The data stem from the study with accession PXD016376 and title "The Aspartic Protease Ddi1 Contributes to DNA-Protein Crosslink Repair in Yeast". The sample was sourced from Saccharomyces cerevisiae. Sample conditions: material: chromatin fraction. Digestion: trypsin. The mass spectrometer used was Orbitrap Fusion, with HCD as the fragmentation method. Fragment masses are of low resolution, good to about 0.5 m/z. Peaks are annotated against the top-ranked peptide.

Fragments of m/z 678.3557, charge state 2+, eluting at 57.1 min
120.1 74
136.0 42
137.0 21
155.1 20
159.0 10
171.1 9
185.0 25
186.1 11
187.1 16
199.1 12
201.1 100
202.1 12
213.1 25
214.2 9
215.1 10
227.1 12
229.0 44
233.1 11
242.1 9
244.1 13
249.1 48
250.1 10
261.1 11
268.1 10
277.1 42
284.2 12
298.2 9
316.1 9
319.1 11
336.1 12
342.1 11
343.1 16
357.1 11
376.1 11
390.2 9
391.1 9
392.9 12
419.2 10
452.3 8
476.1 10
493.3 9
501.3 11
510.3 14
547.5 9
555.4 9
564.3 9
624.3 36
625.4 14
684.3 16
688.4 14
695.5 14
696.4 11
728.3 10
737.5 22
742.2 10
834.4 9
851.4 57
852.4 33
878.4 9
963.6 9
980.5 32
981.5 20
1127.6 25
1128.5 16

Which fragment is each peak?
y1 +K(+8.01) 155.1; y2 +L 268.1; y4 +NQ 510.3; y5 +N 624.3; y6 +L 737.5; y7 +N 851.4; y8 +E 980.5; y9 +F 1127.6; y9++ 564.3; b2 +DI 229.0; b3 +F 376.1; y7-NH3 834.4; a2 201.1; F immonium 120.1; y5 isotope 625.4; y7 isotope 852.4; y8 isotope 981.5; y9 isotope 1128.5

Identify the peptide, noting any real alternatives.
DIFENLNNQLK(+8.01) [99%]